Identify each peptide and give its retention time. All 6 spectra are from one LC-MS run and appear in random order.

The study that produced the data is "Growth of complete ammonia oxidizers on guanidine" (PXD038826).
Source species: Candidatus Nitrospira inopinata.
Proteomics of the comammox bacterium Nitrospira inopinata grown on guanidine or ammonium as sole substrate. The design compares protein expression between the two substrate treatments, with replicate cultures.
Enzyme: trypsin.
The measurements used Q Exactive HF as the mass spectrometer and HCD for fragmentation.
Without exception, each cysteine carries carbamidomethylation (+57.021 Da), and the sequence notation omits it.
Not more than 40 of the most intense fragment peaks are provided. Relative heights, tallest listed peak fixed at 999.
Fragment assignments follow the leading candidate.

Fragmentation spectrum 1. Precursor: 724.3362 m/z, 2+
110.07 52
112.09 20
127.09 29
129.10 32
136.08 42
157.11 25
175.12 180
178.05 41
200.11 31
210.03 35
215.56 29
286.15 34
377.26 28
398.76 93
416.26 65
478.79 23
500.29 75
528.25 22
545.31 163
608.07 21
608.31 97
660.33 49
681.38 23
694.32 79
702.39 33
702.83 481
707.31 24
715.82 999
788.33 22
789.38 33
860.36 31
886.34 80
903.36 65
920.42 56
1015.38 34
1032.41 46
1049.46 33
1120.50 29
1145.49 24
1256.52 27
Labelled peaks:
175.12	y1
416.26	y3
545.31	y4
660.33	y5
789.38	y6
920.42	y7
1049.46	y8
1120.50	y9
200.11	b1
528.25	b4
788.33	b6
903.36	b7
1032.41	b8
1145.49	b9
157.11	y1-H2O
286.15	y2-NH3
886.34	b7-NH3
1015.38	b8-NH3
1256.52	b10-NH3
715.82	parent-NH3++
112.09	immonium R-NH3
Putative IDs:
#1 [Carbamyl]-RQAEMEDELQR [0.85]
#2 another sequence or form [0.15]
Eluted at 23.2 min

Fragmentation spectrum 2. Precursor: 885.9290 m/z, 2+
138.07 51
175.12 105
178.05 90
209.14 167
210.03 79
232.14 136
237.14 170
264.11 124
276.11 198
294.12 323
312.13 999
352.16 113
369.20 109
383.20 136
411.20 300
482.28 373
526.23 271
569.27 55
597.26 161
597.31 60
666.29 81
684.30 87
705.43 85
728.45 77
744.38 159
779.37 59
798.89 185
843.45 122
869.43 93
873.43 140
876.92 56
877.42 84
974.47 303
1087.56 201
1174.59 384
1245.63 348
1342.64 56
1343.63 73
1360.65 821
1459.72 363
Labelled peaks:
175.12	y1
232.14	y2
369.20	y3
482.28	y4
597.31	y5
744.38	y6
873.43	y7
974.47	y8
1087.56	y9
1174.59	y10
1245.63	y11
1360.65	y12
1459.72	y13
798.89	y14++
312.13	b3
411.20	b4
526.23	b5
597.26	b6
684.30	b7
1342.64	y12-H2O
1343.63	y12-NH3
294.12	b3-H2O
666.29	b7-H2O
779.37	b8-H2O
383.20	a4
569.27	a6
876.92	parent-H2O++
877.42	parent-NH3++
209.14	int(HV-CO)
237.14	int(HV)
352.16	int(HVD)
Putative IDs:
#1 SSHVDASLTEFDLHGR [0.99]
Eluted at 27.7 min

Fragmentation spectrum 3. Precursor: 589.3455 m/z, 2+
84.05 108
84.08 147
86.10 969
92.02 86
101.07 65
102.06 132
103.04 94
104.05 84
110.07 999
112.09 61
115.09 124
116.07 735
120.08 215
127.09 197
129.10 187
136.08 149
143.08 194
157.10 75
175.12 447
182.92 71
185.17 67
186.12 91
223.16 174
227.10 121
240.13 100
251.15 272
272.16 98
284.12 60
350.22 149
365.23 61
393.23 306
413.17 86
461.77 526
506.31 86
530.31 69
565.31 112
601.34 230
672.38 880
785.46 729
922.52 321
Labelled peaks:
175.12	y1
530.31	y5
601.34	y6
672.38	y7
785.46	y8
922.52	y9
461.77	y9++
143.08	b1
393.23	b3
506.31	b4
115.09	a1
365.23	a3
129.10	int(GV-CO)
157.10	int(GV)
223.16	int(IH-CO)
251.15	int(IH)
84.05	immonium Q-NH3
86.10	immonium L/I
101.07	immonium Q
110.07	immonium H
112.09	immonium R-NH3
Putative IDs:
#1 [Carbamyl]-VIHLAAQAGVR [0.85]
#2 another sequence or form [0.15]
Eluted at 39.2 min

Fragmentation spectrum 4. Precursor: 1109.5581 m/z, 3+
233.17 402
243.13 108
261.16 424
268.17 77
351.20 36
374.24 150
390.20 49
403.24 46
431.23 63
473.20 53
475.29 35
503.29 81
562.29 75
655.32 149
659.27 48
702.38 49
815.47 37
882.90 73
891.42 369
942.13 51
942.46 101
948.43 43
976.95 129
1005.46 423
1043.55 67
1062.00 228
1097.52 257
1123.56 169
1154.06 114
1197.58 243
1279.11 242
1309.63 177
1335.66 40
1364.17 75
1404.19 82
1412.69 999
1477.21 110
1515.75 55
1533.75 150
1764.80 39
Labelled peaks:
1123.56	y10
562.29	y10++
1309.63	y12
655.32	y12++
891.42	y16++
948.43	y17++
976.95	y18++
1005.46	y19++
1062.00	y20++
1097.52	y21++
1154.06	y22++
1197.58	y23++
1279.11	y24++
1335.66	y25++
1364.17	y26++
1412.69	y27++
1477.21	y28++
1533.75	y29++
261.16	b2
374.24	b3
503.29	b4
1764.80	y16-NH3
882.90	y16-NH3++
1404.19	y27-NH3++
233.17	a2
475.29	a4
243.13	int(LE)
268.17	int(PGL)
431.23	int(PGLY)
473.20	int(PPYD)
659.27	int(PPYDAD)
Putative IDs:
#1 FILEPGLYSLALGGNPPYDADQSGRQAYSAR [0.99]
Eluted at 58.6 min

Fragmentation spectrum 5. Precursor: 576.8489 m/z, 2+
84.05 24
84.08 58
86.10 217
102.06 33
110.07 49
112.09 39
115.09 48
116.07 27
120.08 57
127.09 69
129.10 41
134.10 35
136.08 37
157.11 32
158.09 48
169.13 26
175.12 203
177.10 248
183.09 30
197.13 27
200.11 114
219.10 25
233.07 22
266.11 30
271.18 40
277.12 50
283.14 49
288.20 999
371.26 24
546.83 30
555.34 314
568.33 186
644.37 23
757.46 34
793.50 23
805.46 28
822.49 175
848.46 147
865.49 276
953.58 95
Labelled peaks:
175.12	y1
288.20	y2
644.37	y5
757.46	y6
953.58	y8
200.11	b1
865.49	b7
157.11	y1-H2O
158.09	y1-NH3
271.18	y2-NH3
848.46	b7-NH3
568.33	parent-NH3++
169.13	int(PV-CO)
197.13	int(PV)
84.05	immonium Q-NH3
86.10	immonium L/I
112.09	immonium R-NH3
Putative IDs:
#1 [Carbamyl]-RPVIQLDLR [0.85]
#2 another sequence or form [0.15]
Eluted at 40.0 min

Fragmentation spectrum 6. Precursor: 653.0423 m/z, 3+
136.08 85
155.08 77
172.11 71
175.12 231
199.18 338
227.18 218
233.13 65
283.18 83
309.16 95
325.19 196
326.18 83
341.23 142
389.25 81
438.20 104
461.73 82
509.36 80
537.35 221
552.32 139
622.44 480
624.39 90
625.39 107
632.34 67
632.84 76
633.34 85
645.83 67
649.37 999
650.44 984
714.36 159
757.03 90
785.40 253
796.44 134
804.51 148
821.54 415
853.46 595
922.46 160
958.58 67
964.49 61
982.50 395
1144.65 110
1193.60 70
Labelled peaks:
175.12	y1
389.25	y3
552.32	y4
649.37	y5
325.19	y5++
796.44	y6
853.46	y7
982.50	y8
341.23	b3
537.35	b5
650.44	b6
804.51	b8
632.34	y5-NH3
964.49	y8-H2O
1193.60	y10-NH3
645.83	y11-NH3++
958.58	b9-NH3
1144.65	b11-NH3
509.36	a5
622.44	a6
155.08	int(PG)
326.18	int(PGK[Carbamyl])
136.08	immonium Y
Putative IDs:
#1 ALRPVIPGK[Carbamyl]EGFPYTLR [0.90]
Eluted at 44.8 min